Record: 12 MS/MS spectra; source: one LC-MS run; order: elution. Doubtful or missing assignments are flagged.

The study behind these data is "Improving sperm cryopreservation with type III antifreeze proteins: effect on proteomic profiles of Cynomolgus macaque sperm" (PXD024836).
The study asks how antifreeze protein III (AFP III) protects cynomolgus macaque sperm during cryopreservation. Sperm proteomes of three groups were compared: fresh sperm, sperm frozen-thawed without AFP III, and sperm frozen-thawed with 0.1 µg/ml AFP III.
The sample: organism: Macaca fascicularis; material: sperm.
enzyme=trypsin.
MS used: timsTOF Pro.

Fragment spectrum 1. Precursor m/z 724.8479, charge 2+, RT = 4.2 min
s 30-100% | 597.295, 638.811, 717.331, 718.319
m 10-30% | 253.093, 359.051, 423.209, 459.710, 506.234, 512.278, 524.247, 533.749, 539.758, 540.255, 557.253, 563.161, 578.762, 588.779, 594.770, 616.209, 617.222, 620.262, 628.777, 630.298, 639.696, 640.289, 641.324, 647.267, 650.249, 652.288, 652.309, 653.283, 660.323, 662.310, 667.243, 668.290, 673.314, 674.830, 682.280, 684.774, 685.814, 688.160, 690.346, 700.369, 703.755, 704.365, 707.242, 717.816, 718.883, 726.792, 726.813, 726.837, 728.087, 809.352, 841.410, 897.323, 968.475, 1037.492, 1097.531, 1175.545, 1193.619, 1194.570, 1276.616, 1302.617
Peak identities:
y_4	512.278
y_5 +E	641.324
y_8 +QAQ	968.475
y_10^2 +PQ	597.295
y_11 +T[Dehydrated]	1276.616
y_11^2	638.811
b_12	1302.617
y_9-H2O^2	539.758
y_9-NH3^2	540.255
y_10-NH3^2	588.779
y_11-NH3^2	630.298
b_7-H2O	662.310
b_11-NH3^2	578.762
Interpretation: TAT[Dehydrated]PQQAQEVHEK (prob. 90%)
Chemical formula: C61H97N19O22
Residues whose order the peaks leave open: T1-A2, P4-Q5, Q6-Q8, V10-E12

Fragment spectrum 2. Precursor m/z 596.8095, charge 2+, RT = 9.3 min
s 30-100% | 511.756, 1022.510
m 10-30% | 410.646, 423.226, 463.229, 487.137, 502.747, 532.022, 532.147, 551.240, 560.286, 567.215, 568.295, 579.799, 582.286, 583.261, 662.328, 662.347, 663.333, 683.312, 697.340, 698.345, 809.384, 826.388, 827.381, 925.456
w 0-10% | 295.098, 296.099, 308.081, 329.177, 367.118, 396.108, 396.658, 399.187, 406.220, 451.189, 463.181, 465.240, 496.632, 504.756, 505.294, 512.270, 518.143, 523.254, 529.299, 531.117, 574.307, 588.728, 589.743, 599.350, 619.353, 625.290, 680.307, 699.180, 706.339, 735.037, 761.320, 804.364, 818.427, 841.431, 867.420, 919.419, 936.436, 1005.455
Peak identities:
y_3 +TFR	423.226
y_4 +H	560.286
y_5 +H	697.340
y_6 +E	826.388
y_7 +V	925.456
y_7^2	463.229
y_8 +P	1022.510
y_8^2	511.756
y_9^2 +L	568.295
y_5-NH3	680.307
y_8-H2O^2	502.747
Interpretation: GLPVEHHTFR (prob. 99%)
Chemical formula: C54H81N17O14
Residues whose order the peaks leave open: T8-R10

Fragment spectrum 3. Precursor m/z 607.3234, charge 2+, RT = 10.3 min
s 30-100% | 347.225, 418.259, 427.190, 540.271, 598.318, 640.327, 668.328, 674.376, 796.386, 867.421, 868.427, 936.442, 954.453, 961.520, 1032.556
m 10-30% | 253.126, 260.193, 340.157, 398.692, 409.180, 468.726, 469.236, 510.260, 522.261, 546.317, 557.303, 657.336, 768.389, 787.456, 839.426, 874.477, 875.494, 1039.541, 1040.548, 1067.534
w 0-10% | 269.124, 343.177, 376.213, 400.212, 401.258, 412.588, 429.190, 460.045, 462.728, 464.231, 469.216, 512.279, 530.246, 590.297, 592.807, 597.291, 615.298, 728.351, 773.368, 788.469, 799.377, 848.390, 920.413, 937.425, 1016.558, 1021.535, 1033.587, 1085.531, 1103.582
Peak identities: nothing assigned
Interpretation: no reliable match

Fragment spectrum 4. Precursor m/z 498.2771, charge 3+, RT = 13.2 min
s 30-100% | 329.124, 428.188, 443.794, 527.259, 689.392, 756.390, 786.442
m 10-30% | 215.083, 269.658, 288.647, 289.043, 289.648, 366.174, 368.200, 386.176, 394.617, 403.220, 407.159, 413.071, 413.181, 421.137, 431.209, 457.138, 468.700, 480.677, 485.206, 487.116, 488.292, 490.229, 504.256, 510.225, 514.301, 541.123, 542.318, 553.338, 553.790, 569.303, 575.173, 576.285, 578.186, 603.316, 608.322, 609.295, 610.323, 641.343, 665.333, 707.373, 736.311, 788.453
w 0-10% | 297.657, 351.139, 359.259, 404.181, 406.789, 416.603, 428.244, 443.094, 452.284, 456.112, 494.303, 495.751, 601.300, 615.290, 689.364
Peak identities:
y_3 +VLK	359.259
y_6 +AC[Carbamidomethyl]V	689.392
y_7 +P	786.442
b_7	707.373
b_4-H2O	351.139
b_6-H2O	576.285
b_6-H2O^2	288.647
b_7-H2O	689.364
PAC[Carbamidomethyl] internal	329.124
PAC[Carbamidomethyl]V internal	428.188
PAC[Carbamidomethyl]VV internal	527.259
Interpretation: HSSGKPIPAC[Carbamidomethyl]VVLK (prob. 70%) / another sequence or form (prob. 30%)

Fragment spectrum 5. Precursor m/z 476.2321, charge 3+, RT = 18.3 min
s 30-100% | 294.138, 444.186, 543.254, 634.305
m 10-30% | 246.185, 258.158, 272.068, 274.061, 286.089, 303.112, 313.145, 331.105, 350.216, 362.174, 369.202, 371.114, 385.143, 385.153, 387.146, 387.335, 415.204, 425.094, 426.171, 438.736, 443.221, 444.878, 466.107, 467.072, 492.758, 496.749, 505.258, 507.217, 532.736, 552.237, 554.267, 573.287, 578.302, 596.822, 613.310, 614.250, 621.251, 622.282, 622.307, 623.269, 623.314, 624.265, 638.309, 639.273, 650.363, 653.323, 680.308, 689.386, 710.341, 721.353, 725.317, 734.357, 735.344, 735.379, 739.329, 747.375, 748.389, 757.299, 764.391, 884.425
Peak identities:
y_2 +VK	246.185
y_5 +GDS	505.258
y_6 +E	634.305
y_7 +I	747.375
y_8 +H	884.425
b_3 +ST[Dehydrated]C[Carbamidomethyl]	331.105
b_4 +L	444.186
b_5 +V	543.254
b_6 +H	680.308
b_4-H2O	426.171
a_3	303.112
LVH internal	350.216
Interpretation: ST[Dehydrated]C[Carbamidomethyl]LVHIEGDSVK (prob. 50%) / S[Dehydrated]TC[Carbamidomethyl]LVHIEGDSVK (prob. 35%) / another sequence or form (prob. 15%)
The peaks do not settle the modification site.

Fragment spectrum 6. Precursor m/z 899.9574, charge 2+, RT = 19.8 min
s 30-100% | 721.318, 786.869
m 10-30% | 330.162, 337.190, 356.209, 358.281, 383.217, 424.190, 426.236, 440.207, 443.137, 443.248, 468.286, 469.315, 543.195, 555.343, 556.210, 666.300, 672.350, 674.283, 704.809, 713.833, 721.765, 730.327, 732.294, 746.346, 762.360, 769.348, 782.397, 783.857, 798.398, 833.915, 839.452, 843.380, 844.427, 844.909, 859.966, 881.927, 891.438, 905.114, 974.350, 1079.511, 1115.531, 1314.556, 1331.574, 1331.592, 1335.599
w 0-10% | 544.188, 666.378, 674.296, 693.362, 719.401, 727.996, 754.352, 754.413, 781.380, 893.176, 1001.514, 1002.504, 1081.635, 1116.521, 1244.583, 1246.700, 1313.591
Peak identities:
y_4	468.286
y_7 +QDS	798.398
y_12	1331.592
y_12^2	666.300
y_13^2 +Q	730.327
y_14^2 +L	786.869
b_5	555.343
b_11	1244.583
y_7-NH3	781.380
y_12-H2O	1313.591
y_12-NH3	1314.556
y_13-H2O^2	721.318
b_6-H2O	666.378
precursor-NH3^2	891.438
Interpretation: LLLQSEDTTQDSLHAK (prob. 99%)
Chemical formula: C76H127N21O29
Residues whose order the peaks leave open: E6-T9, Q10-D11, L13-K16

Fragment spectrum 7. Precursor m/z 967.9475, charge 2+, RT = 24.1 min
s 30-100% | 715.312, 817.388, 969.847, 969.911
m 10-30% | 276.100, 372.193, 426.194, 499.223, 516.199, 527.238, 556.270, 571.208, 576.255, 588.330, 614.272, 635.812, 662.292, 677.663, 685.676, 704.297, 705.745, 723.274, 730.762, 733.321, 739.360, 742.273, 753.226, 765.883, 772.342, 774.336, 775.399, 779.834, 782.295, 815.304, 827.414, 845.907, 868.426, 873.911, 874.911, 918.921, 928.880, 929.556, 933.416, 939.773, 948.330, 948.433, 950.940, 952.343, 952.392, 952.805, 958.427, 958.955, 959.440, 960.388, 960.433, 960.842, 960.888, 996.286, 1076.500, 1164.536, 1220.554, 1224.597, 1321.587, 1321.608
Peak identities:
y_10	1220.554
y_11 +T	1321.608
y_16^2	873.911
b_7	614.272
b_8 +T	715.312
b_9 +G	772.342
precursor-H2O^2	958.955
precursor-NH3^2	959.440
Interpretation: TSGGPVDTGPEYQQELEK (prob. 50%) / another sequence or form (prob. 50%)

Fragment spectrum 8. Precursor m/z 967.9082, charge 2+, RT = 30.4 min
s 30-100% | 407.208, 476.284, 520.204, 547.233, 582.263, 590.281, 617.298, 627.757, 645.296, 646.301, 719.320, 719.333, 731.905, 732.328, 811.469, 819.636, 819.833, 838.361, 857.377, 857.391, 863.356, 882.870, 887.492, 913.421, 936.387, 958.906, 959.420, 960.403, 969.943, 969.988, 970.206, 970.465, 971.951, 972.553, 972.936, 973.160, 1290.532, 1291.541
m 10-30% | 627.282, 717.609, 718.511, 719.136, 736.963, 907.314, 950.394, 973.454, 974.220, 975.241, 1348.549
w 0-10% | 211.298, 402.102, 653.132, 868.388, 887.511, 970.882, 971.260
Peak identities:
y_5	590.281
y_6 +E	719.333
y_11	1290.532
y_15^2	882.870
b_6	645.296
b_7 +S	732.328
b_8 +M	863.356
b_9 +S	950.394
y_7-H2O	838.361
b_6-H2O	627.282
a_6	617.298
precursor-H2O^2	958.906
precursor-NH3^2	959.420
y_11 iso1	1291.541
Interpretation: GIQC[Carbamidomethyl]SVSMSEHEANTER (prob. 60%) / another sequence or form (prob. 40%)

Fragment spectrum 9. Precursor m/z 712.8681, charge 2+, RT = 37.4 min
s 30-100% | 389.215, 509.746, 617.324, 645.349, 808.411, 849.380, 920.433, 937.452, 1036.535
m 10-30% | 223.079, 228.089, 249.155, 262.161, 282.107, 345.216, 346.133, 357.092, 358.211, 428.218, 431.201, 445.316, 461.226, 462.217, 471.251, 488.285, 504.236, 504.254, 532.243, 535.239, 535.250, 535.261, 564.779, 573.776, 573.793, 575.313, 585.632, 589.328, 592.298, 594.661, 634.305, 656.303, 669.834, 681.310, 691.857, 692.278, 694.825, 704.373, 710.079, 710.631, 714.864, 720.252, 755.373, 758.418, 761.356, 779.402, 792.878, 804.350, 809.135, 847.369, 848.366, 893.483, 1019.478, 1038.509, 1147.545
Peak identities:
y_6	645.349
y_7 +Y	808.411
y_8 +E	937.452
y_9 +V	1036.535
b_3 +LFQ	389.215
b_4 +V	488.285
b_5 +E	617.324
y_8-NH3	920.433
y_10-NH3	1147.545
y_10-H2O^2	573.793
b_4-NH3	471.251
a_5	589.328
Interpretation: LFQVEYAQEAVK (prob. 75%) / another sequence or form (prob. 25%)

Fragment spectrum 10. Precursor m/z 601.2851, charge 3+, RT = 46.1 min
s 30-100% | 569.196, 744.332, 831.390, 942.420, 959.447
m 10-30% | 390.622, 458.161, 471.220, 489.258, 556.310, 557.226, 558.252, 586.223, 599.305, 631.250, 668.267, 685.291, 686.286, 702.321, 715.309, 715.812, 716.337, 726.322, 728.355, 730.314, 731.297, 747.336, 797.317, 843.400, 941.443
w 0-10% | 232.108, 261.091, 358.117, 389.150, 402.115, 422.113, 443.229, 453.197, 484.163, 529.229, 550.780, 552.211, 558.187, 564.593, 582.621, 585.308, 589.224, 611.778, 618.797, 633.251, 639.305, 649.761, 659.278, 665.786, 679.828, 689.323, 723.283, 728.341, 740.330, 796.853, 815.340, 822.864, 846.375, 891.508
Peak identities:
y_4	489.258
y_7 +MT[Dehydrated]Q	831.390
y_8 +Q	959.447
b_6	744.332
b_7 +V	843.400
y_5-H2O	599.305
y_8-H2O	941.443
y_8-NH3	942.420
y_8-H2O^2	471.220
y_11-NH3^2	665.786
y_12-NH3^2	731.297
b_6-H2O	726.322
a_6	716.337
MT[Dehydrated]QD internal	458.161
PLMEC[Carbamidomethyl] internal	631.250
PLMEC[Carbamidomethyl]V internal	730.314
Interpretation: LPLMEC[Carbamidomethyl]VQMT[Dehydrated]QDVQK (prob. 35%) / another sequence or form (prob. 65%)

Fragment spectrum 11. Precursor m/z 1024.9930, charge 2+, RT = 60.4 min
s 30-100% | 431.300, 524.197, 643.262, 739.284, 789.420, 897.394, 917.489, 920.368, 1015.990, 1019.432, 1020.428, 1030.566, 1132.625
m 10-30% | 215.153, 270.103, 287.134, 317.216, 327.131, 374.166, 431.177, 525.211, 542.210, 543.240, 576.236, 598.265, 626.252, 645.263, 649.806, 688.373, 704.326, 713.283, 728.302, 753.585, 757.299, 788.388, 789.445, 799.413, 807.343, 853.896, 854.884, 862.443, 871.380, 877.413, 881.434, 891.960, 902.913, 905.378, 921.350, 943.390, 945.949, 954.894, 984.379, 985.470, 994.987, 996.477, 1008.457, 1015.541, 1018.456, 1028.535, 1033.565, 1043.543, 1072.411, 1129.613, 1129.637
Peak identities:
y_3 +VAK	317.216
y_6 +EEL	688.373
y_7 +T	789.420
y_8 +Q	917.489
y_9 +L	1030.566
y_10 +V	1129.637
b_3 +TQG	287.134
b_5 +GS	431.177
b_6 +Q[Ammonia-loss]	542.210
b_7 +T	643.262
b_8 +N	757.299
b_9 +Y	920.368
b_10 +V	1019.432
b_3-NH3	270.103
b_4-NH3	327.131
b_8-H2O	739.284
precursor-H2O^2	1015.990
b_10 iso1	1020.428
Interpretation: TQGGSQ[Ammonia-loss]TNYVLQTEELVAK (prob. 35%) / TQ[Ammonia-loss]GGSQTNYVLQTEELVAK (prob. 20%) / TQGGSQTN[Ammonia-loss]YVLQTEELVAK (prob. 15%) / another sequence or form (prob. 30%)
The peaks do not settle the modification site.

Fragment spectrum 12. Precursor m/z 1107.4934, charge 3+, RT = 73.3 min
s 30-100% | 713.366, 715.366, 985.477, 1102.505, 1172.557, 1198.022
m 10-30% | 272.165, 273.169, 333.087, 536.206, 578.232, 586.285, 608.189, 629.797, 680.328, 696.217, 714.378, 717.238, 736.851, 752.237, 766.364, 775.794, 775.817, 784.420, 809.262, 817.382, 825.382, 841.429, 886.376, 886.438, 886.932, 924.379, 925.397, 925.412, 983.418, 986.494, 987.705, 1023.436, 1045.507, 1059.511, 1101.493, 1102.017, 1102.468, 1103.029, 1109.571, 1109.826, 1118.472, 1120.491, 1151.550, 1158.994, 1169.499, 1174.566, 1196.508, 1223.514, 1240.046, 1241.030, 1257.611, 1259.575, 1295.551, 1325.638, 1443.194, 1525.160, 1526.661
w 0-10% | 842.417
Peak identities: nothing assigned
Interpretation: no reliable match